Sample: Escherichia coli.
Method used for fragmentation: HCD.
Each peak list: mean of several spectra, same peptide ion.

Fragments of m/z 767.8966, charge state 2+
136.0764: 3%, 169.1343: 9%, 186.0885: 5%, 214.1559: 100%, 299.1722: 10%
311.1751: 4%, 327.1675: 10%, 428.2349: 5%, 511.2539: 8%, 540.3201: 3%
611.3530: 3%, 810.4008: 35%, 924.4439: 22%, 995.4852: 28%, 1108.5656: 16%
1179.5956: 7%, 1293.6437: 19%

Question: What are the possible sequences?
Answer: [+57.0215]-AINALANPTTNSYK
ID confidence: 99%
Other candidates: -

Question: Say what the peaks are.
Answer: imm Y = 136.08; int(NA) = 186.09; a2 = 214.16; int(INA) = 299.17; y4 = 511.25; b5 = 540.32; b6 = 611.35; y7 = 810.40; y8 = 924.44; y9 = 995.49; y10 = 1108.57; y11 = 1179.60; y12 = 1293.64

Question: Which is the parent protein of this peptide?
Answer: Glutamine synthetase (glnA, P0A9C5), residues 308 to 321.

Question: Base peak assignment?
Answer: The signal at m/z 214.1559 is annotated a2: the first 2 residues (AI), charge 1+, minus CO.